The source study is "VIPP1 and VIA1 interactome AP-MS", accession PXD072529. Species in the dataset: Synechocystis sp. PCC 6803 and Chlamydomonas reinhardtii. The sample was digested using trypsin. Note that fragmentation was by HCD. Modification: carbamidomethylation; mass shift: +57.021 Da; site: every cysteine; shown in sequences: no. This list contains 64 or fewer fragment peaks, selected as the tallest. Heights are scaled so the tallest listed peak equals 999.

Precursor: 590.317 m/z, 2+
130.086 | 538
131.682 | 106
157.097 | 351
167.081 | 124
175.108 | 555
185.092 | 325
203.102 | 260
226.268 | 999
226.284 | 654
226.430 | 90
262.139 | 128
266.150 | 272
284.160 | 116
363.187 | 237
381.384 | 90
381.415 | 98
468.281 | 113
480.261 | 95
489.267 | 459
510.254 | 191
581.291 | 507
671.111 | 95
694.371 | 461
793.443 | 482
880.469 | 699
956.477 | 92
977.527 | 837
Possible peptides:
#1 TTPSVIAFTDK 0.99
Elemental formula: C53H86N12O18
Explained intensity: 70%
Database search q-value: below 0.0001
Order taken from the database: D10-K11
Annotated peaks:
130.086 | 538 "y1-NH3"
131.682 | 106 "unknown"
157.097 | 351 "unknown"
167.081 | 124 "unknown"
175.108 | 555 "a2"
185.092 | 325 "b2-H2O"
203.102 | 260 "b2"
226.268 | 999 "unknown"
226.284 | 654 "unknown"
226.430 | 90 "unknown"
262.139 | 128 "y2"
266.150 | 272 "PSV-H2O internal"
284.160 | 116 "PSV internal"
363.187 | 237 "y3"
381.384 | 90 "unknown"
381.415 | 98 "unknown"
468.281 | 113 "PSVIA internal"
480.261 | 95 "y9-H2O²⁺"
489.267 | 459 "y9²⁺"
510.254 | 191 "y4"
581.291 | 507 "y5"
671.111 | 95 "unknown"
694.371 | 461 "y6"
793.443 | 482 "y7"
880.469 | 699 "y8"
956.477 | 92 "unknown"
977.527 | 837 "y9"